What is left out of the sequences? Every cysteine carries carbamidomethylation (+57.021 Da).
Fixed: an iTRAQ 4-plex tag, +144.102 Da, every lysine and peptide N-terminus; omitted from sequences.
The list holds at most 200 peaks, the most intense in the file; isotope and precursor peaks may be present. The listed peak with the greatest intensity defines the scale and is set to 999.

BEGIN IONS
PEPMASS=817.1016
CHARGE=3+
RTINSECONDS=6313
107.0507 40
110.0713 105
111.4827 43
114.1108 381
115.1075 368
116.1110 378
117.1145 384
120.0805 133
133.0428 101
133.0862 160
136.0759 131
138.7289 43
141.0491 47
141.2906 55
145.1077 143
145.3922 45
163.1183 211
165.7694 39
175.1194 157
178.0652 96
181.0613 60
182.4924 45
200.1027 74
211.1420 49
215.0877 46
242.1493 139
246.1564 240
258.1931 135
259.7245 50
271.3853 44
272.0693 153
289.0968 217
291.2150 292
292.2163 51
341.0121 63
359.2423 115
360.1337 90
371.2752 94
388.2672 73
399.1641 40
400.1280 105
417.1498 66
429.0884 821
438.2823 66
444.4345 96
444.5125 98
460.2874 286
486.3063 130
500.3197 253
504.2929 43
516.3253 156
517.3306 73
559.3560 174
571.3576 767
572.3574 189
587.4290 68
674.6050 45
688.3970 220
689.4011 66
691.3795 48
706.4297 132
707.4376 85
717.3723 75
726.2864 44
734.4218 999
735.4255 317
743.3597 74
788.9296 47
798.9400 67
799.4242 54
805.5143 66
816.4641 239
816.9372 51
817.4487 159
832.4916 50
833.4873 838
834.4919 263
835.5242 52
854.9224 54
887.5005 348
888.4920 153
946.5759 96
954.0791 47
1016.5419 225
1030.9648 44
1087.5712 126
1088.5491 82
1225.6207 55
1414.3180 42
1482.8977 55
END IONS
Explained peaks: reporter 114.1108, reporter 115.1075, reporter 116.1110, reporter 117.1145, immonium C(cam) 133.0428, immonium Y 136.0759, tag ion 145.1077, y1 175.1194, int QA 200.1027, int IQ 242.1493, y2 246.1564, b1 258.1931, int QC 289.0968, y3 359.2423, int CQA 360.1337, b2 371.2752, y4 460.2874, b3 500.3197, y5 559.3560, b4 571.3576, b4+i 572.3574, y6 688.3970, y6+i 689.4011, a5 706.4297, a5+i 707.4376, b5 734.4218, b5+i 735.4255, y13-H2O(2+) 743.3597, y7-NH3 799.4242, b6 833.4873, b6+i 834.4919, y8 887.5005, b7 946.5759, y9 1016.5419, y10 1087.5712
Ranked matches:
  LIEAYVIQCQAEAQEVTIAR (0.99)
Modifications: only the fixed ones
Formula: C104[13C]3H177N28[15N]O34S
Error: +1.0 ppm
Species: Homo sapiens
Measured neutral mass: 2448.283 Da

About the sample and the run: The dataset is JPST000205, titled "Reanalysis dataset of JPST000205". The material is from Homo sapiens. Sample conditions: strain: HCT116; material: cells; health: colorectal cancer; itraq mix: metastatic clone (116, 117) vs non-metastatic parent clone (114, 115). The proteins had been digested by trypsin. Spectra from LTQ Orbitrap Velos.